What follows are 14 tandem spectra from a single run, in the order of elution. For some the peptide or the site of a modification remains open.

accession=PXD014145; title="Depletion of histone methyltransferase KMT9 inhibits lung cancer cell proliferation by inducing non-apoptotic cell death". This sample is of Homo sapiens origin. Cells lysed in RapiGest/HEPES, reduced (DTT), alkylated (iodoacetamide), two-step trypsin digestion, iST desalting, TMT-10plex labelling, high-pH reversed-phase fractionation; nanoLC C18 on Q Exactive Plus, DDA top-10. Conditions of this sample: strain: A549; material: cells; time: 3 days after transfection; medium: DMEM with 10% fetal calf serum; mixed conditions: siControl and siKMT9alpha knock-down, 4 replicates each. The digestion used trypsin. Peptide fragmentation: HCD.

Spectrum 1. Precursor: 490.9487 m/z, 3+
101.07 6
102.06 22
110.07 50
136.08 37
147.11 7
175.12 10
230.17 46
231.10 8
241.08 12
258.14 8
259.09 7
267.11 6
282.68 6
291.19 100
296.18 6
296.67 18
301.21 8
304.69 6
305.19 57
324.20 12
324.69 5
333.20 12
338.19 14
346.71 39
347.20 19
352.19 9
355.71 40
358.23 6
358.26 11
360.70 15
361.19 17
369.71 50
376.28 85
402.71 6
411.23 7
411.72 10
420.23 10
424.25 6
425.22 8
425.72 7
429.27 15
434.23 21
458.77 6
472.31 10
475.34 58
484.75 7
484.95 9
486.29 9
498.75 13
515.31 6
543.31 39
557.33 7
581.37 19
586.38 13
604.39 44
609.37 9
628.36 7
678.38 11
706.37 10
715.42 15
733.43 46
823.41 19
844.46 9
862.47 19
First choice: [+229.1629]-KNHEEEVK[+229.1629] (fairly high); or K[+229.1629]NHEEEVK[+229.1629] (very low)
Share of listed intensity explained: 58%
Peak assignments for the first candidate:
y_1 376.28
y_2 475.34
y_3 604.39
y_4 733.43
y_5 862.47
b_1 358.26
b_2 472.31
b_3 609.37
b_3++ 305.19
b_4++ 369.71
b_5++ 434.23
b_6++ 498.75
y_3-H2O 586.38
y_4-H2O 715.42
y_5-H2O 844.46
b_3-H2O++ 296.18
b_3-NH3++ 296.67
b_4-H2O++ 360.70
b_4-NH3++ 361.19
b_5-H2O++ 425.22
b_5-NH3++ 425.72
a_3 581.37
prec-H2O+++ 484.95
int. EE-CO 231.10
int. EE-H2O 241.08
int. EE 259.09
int. HE 267.11
E immonium 102.06
H immonium 110.07
intact tag 230.17

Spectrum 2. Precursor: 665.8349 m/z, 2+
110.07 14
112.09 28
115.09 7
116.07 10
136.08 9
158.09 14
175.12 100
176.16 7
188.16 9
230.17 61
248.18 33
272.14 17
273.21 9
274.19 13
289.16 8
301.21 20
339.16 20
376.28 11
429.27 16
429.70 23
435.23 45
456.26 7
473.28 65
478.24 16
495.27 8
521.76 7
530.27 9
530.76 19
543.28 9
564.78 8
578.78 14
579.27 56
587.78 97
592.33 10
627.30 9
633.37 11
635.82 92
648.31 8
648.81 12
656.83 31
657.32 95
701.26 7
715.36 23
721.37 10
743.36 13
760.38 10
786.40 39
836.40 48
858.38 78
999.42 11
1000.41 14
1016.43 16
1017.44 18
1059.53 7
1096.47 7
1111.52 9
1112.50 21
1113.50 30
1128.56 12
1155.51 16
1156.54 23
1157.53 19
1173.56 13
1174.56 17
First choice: [+229.1629]-AQYEDIANR plus a sodium ion in place of a proton (+21.982 Da), site not determined (fairly high)
Peak assignments:
y_1 175.12
y_2 289.16
y_4 473.28
b_1 301.21
b_2 429.27
b_3 592.33
b_4 743.36
b_5 858.38
b_8 1156.54
y_1-NH3 158.09
y_2-NH3 272.14
y_4-NH3 456.26
a_1 273.21
a_4 715.36
a_8 1128.56
prec-H2O++ 656.83
prec-NH3++ 657.32
R-NH3 immonium 112.09
Y immonium 136.08
intact tag 230.17

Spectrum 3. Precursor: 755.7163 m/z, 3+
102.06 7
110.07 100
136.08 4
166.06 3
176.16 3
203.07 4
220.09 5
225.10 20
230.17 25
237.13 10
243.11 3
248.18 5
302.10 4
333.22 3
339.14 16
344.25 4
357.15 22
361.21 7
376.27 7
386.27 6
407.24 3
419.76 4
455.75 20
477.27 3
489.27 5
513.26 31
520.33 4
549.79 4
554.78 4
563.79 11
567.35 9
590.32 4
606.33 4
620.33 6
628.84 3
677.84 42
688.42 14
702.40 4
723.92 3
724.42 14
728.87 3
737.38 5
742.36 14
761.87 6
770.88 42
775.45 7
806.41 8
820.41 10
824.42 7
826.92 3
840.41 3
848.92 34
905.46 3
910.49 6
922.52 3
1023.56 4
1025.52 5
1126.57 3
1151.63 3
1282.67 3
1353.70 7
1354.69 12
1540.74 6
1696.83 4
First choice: [+229.1629]-RPTPNDDTLDEGVGLVHSN (high)
Share of listed intensity explained: 75% | Peptide ends: one end was not made by the enzyme
Peak assignments:
y_2 220.09
y_3 357.15
b_1 386.27
b_6 910.49
b_6++ 455.75
b_7 1025.52
b_7++ 513.26
b_8 1126.57
b_8++ 563.79
b_9++ 620.33
b_10 1354.69
b_10++ 677.84
b_11++ 742.36
b_12 1540.74
b_12++ 770.88
b_13++ 820.41
b_14 1696.83
b_14++ 848.92
b_15++ 905.46
y_2-NH3 203.07
y_3-H2O 339.14
b_3-NH3 567.35
b_8-H2O++ 554.78
b_12-H2O++ 761.87
b_14-NH3++ 840.41
int. HS 225.10
int. VH 237.13
int. DEG 302.10
int. GLVH 407.24
E immonium 102.06
H immonium 110.07
intact tag 230.17

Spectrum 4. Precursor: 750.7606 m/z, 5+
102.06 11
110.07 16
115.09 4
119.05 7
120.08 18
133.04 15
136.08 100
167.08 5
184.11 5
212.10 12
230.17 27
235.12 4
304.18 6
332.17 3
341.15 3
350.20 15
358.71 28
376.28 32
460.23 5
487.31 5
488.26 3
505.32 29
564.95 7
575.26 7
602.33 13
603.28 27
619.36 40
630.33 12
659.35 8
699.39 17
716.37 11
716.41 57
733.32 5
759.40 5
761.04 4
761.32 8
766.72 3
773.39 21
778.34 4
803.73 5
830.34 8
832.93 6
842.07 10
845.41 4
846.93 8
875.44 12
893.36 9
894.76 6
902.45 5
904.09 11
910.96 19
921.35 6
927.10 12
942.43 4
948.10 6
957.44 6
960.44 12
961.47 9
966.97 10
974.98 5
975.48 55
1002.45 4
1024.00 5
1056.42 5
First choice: [+229.1629]-EEDLEDK[+229.1629]NNFGAEPPHQN[+0.9840]GEC[+57.0215]YPNEK[+229.1629] with an M+1 precursor (medium); or [+229.1629]-EEDLEDK[+229.1629]NNFGAEPPHQNGEC[+57.0215]YPNEK[+229.1629] with an M+2 precursor (very low)
Peak assignments for the first candidate:
y_1 376.28
y_2 505.32
y_3 619.36
y_4 716.41
y_4++ 358.71
b_2 488.26
b_3 603.28
b_4 716.37
b_5 845.41
b_6 960.44
b_7++ 659.35
b_9++ 773.39
b_10++ 846.93
b_11++ 875.44
b_12++ 910.96
b_13++ 975.48
b_14++ 1024.00
b_16+++ 761.04
b_17+++ 803.73
b_18+++ 842.07
b_20+++ 904.09
b_21+++ 957.44
y_2-H2O 487.31
y_3-NH3 602.33
y_4-NH3 699.39
y_4-NH3++ 350.20
b_6-H2O 942.43
b_12-NH3++ 902.45
b_13-NH3++ 966.97
int. PN-CO 184.11
int. PN 212.10
int. PH 235.12
int. PPH 332.17
int. PNE 341.15
int. PPHQ 460.23
int. PPHQN[+0.9840] 575.26
E immonium 102.06
H immonium 110.07
F immonium 120.08
C(cam) immonium 133.04
Y immonium 136.08
intact tag 230.17

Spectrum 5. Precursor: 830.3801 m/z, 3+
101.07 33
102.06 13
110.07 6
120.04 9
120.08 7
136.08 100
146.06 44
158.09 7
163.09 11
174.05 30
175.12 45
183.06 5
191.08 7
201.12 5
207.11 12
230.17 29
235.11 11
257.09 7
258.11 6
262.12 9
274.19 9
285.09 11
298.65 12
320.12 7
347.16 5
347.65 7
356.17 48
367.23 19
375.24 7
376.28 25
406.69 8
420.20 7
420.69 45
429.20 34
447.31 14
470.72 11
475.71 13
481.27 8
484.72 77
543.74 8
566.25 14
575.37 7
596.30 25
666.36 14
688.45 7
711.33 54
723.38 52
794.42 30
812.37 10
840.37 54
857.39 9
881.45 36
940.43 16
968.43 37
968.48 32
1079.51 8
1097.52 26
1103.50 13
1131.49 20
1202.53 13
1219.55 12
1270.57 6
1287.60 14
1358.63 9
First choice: [+229.1629]-NHSNAQFIESYVC[+57.0215]RMC[+57.0215]SR with an M+1 precursor (very low)
Peak assignments:
y_1 175.12
y_7 968.43
y_7++ 484.72
y_8 1131.49
y_8++ 566.25
b_2 481.27
b_6 881.45
y_1-NH3 158.09
y_7-H2O++ 475.71
Q immonium 101.07
E immonium 102.06
H immonium 110.07
F immonium 120.08
Y immonium 136.08
intact tag 230.17

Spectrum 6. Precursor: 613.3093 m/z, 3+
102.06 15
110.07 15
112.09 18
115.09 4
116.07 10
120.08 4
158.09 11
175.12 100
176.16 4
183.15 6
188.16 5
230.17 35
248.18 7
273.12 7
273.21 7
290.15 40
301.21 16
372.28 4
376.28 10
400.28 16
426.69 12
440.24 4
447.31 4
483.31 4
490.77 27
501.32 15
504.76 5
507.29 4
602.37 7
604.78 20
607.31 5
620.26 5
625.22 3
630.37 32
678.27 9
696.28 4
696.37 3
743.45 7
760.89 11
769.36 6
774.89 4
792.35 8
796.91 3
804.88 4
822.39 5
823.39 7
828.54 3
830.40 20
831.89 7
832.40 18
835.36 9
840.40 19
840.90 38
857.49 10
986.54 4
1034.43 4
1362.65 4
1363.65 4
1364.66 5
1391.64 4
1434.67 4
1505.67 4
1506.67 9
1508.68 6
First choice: [+229.1629]-AVTELNEPLSNEDR with a sodium ion in place of a proton (+21.982 Da) (unlocalised) (fairly high)
Peak assignments:
y_1 175.12
y_2 290.15
y_5 620.26
y_7 830.40
y_10++ 604.78
y_13++ 769.36
b_1 301.21
b_2 400.28
b_3 501.32
b_4 630.37
b_5 743.45
b_6 857.49
y_1-NH3 158.09
y_2-NH3 273.12
b_3-H2O 483.31
a_1 273.21
a_2 372.28
a_4 602.37
prec-H2O+++ 607.31
E immonium 102.06
R-NH3 immonium 112.09
intact tag 230.17

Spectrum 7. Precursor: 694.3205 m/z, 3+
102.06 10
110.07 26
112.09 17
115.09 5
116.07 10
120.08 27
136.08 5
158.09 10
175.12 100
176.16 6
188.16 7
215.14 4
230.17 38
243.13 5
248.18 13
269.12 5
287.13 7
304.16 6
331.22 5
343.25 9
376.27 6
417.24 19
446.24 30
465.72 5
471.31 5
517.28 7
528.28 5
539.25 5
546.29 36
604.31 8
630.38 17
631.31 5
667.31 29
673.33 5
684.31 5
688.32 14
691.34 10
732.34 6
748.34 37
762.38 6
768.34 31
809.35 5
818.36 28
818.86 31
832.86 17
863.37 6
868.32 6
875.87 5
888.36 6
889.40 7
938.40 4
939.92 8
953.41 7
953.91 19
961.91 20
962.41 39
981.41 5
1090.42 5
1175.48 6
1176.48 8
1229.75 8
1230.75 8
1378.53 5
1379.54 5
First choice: [+229.1629]-TDASSASSFLDSDELER + a sodium ion in place of a proton (+21.982 Da) (site open) (fairly high)
Peak assignments:
y_1 175.12
y_2 304.16
y_3 417.24
y_4 546.29
y_6 748.34
y_15++ 818.36
y_16++ 875.87
b_1 331.22
b_2 446.24
b_3 517.28
b_4 604.31
b_5 691.34
b_6 762.38
y_1-NH3 158.09
y_2-NH3 287.13
y_4-H2O 528.28
y_7-NH3 868.32
y_8-NH3 981.41
y_15-H2O++ 809.35
b_5-H2O 673.33
prec-H2O+++ 688.32
int. EL-CO 215.14
int. EL 243.13
E immonium 102.06
R-NH3 immonium 112.09
F immonium 120.08
intact tag 230.17
y_15++ isotope 818.86

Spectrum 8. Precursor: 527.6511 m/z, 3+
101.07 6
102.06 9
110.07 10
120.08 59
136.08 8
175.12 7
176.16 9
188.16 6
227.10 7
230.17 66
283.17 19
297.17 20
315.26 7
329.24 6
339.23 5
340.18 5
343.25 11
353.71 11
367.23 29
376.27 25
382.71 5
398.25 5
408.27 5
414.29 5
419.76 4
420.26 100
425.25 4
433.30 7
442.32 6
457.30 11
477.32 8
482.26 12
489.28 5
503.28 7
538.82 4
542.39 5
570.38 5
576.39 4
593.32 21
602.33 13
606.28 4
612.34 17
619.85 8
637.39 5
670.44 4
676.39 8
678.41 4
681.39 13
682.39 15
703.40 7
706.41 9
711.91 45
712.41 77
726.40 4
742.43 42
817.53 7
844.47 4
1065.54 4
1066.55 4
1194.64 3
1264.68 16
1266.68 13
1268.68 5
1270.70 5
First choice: [+229.1629]-LNIGDLQVTK[+229.1629] + a sodium ion in place of a proton (+21.982 Da) (site open) (low)
Peak assignments:
y_1 376.27
y_2 477.32
y_3 576.39
y_5 817.53
y_9++ 619.85
b_1 343.25
b_2 457.30
b_3 570.38
a_1 315.26
a_3 542.39
Q immonium 101.07
intact tag 230.17

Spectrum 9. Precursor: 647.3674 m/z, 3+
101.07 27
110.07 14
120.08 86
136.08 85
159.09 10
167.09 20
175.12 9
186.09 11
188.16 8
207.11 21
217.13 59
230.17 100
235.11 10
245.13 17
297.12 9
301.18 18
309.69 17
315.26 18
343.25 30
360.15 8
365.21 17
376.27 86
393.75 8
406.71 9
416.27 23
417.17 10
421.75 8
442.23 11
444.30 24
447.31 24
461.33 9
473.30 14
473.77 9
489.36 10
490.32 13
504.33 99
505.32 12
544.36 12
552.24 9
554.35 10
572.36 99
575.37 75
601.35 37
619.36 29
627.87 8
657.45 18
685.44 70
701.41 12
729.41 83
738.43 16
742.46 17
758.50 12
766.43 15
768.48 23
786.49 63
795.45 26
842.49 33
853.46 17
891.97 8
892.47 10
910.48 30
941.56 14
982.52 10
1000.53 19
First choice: [+229.1629]-ITQLTPFN[+0.9840]GYAGAK[+229.1629] (high)
Share of listed intensity explained: 67%
Peak assignments:
y_1 376.27
y_2 447.31
y_3 504.33
y_4 575.37
y_5 738.43
y_6 795.45
y_7 910.48
b_1 343.25
b_2 444.30
b_3 572.36
b_4 685.44
b_5 786.49
b_3-H2O 554.35
b_5-H2O 768.48
a_1 315.26
a_3 544.36
a_4 657.45
a_5 758.50
int. YA-CO 207.11
int. PF-CO 217.13
int. YA 235.11
int. PF 245.13
int. PFN[+0.9840] 360.15
int. PFN[+0.9840]G 417.17
Q immonium 101.07
F immonium 120.08
Y immonium 136.08
intact tag 230.17

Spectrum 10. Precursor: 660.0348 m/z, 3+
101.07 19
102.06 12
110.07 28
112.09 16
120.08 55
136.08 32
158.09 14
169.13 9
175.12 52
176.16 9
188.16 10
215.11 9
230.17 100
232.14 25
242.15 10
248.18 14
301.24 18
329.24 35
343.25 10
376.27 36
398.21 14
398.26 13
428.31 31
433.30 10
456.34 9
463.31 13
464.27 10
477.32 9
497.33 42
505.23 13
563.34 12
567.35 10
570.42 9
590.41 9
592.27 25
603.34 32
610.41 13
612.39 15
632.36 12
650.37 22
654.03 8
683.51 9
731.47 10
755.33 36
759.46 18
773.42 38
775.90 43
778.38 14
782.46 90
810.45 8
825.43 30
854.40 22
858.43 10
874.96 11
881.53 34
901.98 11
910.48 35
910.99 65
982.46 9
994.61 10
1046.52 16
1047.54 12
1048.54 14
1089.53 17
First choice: [+229.1629]-VVPSFLPVDQGGSLVGR with a sodium ion in place of a proton (+21.982 Da); the site is not settled (low)
Peak assignments:
y_1 175.12
y_2 232.14
y_8 773.42
y_15++ 775.90
y_16++ 825.43
b_1 329.24
b_2 428.31
b_4 612.39
b_5 759.46
y_1-NH3 158.09
y_2-NH3 215.11
y_11-NH3 1089.53
a_1 301.24
a_5 731.47
prec-H2O+++ 654.03
Q immonium 101.07
R-NH3 immonium 112.09
F immonium 120.08
intact tag 230.17

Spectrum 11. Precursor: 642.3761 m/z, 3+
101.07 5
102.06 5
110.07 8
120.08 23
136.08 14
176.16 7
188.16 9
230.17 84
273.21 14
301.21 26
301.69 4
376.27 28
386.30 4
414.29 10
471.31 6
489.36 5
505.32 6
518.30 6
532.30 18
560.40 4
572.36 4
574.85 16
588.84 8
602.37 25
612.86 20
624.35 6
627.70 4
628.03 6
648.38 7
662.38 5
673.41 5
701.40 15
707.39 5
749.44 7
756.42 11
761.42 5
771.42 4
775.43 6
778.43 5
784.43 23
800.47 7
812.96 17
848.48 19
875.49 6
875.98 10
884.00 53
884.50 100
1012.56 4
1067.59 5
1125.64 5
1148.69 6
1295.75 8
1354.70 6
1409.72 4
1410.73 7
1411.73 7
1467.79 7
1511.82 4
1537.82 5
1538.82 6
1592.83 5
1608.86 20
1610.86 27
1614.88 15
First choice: none found

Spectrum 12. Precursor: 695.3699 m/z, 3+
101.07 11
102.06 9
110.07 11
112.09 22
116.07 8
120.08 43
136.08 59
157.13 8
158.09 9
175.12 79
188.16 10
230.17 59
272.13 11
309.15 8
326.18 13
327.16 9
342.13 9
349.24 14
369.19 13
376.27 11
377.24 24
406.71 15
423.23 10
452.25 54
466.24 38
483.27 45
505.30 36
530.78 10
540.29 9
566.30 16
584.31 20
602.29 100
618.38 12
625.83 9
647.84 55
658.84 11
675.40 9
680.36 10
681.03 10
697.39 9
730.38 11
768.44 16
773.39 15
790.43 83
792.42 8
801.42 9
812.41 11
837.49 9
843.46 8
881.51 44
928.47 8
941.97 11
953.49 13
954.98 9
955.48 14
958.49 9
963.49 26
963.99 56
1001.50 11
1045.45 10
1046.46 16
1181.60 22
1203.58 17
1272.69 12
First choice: [+229.1629]-FQIGDYLDIAITPPNR and a sodium ion in place of a proton (+21.982 Da), position not fixed by the fragments (fairly high)
Peak assignments:
y_1 175.12
y_4 483.27
y_5 584.31
y_6 697.39
y_7 768.44
y_8 881.51
y_11 1272.69
b_1 377.24
b_2 505.30
b_3 618.38
b_4 675.40
b_5 812.41
b_8 1203.58
y_1-NH3 158.09
y_2-NH3 272.13
y_3-NH3 369.19
y_4-NH3 466.24
y_5-H2O 566.30
a_1 349.24
int. PPN 309.15
Q immonium 101.07
R-NH3 immonium 112.09
F immonium 120.08
Y immonium 136.08
intact tag 230.17

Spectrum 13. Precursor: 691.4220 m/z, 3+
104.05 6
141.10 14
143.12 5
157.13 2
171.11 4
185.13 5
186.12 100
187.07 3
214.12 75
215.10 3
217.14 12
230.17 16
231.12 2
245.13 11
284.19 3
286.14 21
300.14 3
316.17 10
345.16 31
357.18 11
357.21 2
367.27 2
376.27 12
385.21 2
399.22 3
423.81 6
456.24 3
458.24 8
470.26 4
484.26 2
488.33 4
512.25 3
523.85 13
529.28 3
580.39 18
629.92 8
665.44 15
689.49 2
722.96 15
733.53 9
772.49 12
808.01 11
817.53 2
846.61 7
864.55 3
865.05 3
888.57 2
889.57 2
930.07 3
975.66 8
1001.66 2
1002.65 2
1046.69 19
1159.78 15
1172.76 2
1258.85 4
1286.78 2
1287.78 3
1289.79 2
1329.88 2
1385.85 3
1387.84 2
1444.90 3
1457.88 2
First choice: [+229.1629]-HIM[+15.9949]DRTPEK[+229.1629]LK[+229.1629] with an M+1 precursor (very low)
Peak assignments:
y_1 376.27
y_3 846.61
y_3++ 423.81
y_4 975.66
y_4++ 488.33
M immonium 104.05
intact tag 230.17

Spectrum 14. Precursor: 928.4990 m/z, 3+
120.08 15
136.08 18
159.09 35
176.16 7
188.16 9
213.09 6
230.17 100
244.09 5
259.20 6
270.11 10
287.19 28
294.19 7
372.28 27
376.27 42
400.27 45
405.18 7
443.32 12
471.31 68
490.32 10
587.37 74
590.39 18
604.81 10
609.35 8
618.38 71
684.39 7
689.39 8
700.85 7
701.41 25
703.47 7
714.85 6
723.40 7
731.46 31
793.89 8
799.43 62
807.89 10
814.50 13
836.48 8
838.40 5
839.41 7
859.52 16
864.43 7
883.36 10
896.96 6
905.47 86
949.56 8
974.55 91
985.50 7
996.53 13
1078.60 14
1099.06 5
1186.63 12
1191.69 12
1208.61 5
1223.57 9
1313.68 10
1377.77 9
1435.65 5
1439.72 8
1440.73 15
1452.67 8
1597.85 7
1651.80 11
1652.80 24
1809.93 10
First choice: [+229.1629]-GLAFIQDPDGYWIEILNPNK[+229.1629] with a sodium ion in place of a proton (+21.982 Da) (unlocalised) (fairly high)
Peak assignments:
y_1 376.27
y_2 490.32
y_3 587.37
y_3++ 294.19
y_4 701.41
y_5 814.50
y_7 1078.60
y_8 1191.69
y_9 1377.77
y_9++ 689.39
y_11 1597.85
y_11++ 799.43
y_13 1809.93
y_13++ 905.47
b_1 287.19
b_2 400.27
b_3 471.31
b_4 618.38
b_5 731.46
b_6 859.52
b_7 974.55
b_9 1186.63
y_4-NH3 684.39
y_13-NH3++ 896.96
a_1 259.20
a_2 372.28
a_3 443.32
a_4 590.39
a_5 703.47
int. DP 213.09
int. QD 244.09
int. PDG 270.11
F immonium 120.08
Y immonium 136.08
W immonium 159.09
intact tag 230.17